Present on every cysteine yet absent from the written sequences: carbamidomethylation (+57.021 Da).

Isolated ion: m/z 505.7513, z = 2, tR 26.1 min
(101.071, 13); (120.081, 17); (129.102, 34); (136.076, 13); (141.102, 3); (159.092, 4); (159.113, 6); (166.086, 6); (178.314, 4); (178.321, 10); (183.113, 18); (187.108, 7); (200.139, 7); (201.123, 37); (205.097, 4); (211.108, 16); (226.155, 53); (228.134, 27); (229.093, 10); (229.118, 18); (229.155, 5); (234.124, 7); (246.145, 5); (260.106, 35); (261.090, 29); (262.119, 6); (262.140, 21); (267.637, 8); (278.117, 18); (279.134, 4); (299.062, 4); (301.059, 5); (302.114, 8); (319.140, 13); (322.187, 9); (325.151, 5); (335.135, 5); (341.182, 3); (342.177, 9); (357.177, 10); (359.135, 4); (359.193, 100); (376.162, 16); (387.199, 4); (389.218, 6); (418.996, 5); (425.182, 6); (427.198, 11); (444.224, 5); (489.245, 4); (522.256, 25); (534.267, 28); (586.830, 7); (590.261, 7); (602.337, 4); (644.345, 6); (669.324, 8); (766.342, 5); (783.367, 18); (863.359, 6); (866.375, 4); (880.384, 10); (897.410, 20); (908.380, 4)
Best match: LNNFYPKD - confident
Modifications: none | Calculated mass: 1009.4869 Da | Share of listed intensity explained: 40% | Backbone bonds with an ion: 6 of 7 | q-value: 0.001 | Specificity: one end was not made by the enzyme | Order not fixed by the main ion series: K7-D8
Assigned peaks:
* 262.140 = y(2)
* 359.193 = y(3)
* 522.256 = y(4)
* 669.324 = y(5)
* 783.367 = y(6)
* 897.410 = y(7)
* 228.134 = b(2)
* 342.177 = b(3)
* 489.245 = b(4)
* 341.182 = y(3)-18
* 766.342 = y(6)-17
* 880.384 = y(7)-17
* 211.108 = b(2)-17
* 325.151 = b(3)-17
* 200.139 = a(2)
* 376.162 = int(NNF)
* 389.218 = int(YPK)
* 425.182 = int(NFY)
* 120.081 = imm. F
* 136.076 = imm. Y

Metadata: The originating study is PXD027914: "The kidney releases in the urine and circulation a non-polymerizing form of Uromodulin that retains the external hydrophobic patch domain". organism=Homo sapiens. Sample details: method: Orbitrap Fusion Lumos, chymotrypsin digest, EThcD. Cleavage enzyme: chymotrypsin. Ions fragmented via HCD.